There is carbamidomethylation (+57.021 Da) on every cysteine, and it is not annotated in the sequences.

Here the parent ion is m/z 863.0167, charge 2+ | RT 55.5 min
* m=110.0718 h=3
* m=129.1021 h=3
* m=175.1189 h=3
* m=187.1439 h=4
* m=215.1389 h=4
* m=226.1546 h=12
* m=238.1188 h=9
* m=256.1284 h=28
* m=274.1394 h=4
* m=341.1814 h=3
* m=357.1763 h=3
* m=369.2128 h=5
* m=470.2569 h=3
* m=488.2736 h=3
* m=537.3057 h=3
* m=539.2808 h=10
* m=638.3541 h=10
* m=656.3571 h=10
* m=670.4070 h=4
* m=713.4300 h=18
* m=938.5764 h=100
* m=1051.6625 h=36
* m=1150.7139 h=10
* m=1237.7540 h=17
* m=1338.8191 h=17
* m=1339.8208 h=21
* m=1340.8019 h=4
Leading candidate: ATTITSVLPKPALVASR
Conf.: near certain, 99%
Theoretical neutral mass: 1724.0196 Da | Precursor mass error: -0.4 ppm | Matched intensity: 83% | Source protein: Carbamoyl-phosphate synthase [ammonia], mitochondrial (CPS1, P31327) | Organism: Homo sapiens
Peak identities: 938.5764 (y9), 1051.6625 (y10), 256.1284 (b3-H2O), 1339.8208 (y13 iso1), 713.4300 (y7), 1338.8191 (y13), 1237.7540 (y12), 226.1546 (int PK), 656.3571 (b7-H2O), 369.2128 (b4-H2O), 274.1394 (b3), 215.1389 (int TI), 187.1439 (int TI-CO), 488.2736 (b5), 470.2569 (b5-H2O), 175.1189 (y1)

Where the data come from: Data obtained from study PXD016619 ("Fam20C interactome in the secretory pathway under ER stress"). Sample: Homo sapiens. Sample details: strain: HepG2; material: cells; genotype: FLAG-tagged Fam20C overexpression; extract: anti-FLAG immunoprecipitation, in-gel digest. The digesting enzyme was trypsin. Instrument: Q Exactive, HCD.